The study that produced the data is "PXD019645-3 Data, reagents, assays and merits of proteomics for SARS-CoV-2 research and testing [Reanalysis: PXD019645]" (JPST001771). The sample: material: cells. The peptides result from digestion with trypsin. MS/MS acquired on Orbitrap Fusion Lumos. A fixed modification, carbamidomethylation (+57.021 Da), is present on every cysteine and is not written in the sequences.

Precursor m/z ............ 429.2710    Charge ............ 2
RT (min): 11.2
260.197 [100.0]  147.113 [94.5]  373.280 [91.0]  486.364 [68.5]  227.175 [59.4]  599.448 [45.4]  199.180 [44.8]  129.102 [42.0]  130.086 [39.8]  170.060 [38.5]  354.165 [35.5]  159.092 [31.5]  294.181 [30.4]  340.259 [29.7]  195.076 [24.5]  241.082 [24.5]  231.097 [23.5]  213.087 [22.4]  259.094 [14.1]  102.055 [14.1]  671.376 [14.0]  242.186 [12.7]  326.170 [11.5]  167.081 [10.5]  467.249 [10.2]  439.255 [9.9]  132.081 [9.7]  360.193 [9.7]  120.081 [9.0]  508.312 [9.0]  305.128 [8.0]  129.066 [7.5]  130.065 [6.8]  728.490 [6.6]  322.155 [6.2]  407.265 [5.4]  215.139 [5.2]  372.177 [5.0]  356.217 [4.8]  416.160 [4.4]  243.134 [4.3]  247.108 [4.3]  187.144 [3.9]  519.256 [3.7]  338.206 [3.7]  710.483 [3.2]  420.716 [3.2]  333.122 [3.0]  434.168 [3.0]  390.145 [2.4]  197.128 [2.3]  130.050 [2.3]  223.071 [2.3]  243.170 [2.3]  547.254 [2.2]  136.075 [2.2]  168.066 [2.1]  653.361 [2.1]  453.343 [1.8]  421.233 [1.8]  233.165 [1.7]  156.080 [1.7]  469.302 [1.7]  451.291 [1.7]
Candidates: {"EELLLLK": "70%", "EEILLIK": "30%"}
The I/L forms fit the peaks equally well.
Measured neutral mass: 856.527 Da
Peaks accounted for for the first candidate: 102.055 = a(1)+, 129.102 = y(1)-H2O+, 130.086 = y(1)-NH3+, 147.113 = y(1)+, 199.180 = int LL-CO, 215.139 = int EL-CO, 227.175 = int LL, 231.097 = a(2)+, 241.082 = b(2)-H2O+, 242.186 = y(2)-H2O+, 243.134 = int EL, 243.170 = y(2)-NH3+, 259.094 = b(2)+, 260.197 = y(2)+, 338.206 = int ELL-H2O, 340.259 = int LLL, 354.165 = b(3)-H2O+, 356.217 = int ELL, 372.177 = b(3)+, 373.280 = y(3)+, 453.343 = int LLLL, 467.249 = b(4)-H2O+, 469.302 = int ELLL, 486.364 = y(4)+, 599.448 = y(5)+, 710.483 = y(6)-H2O+, 728.490 = y(6)+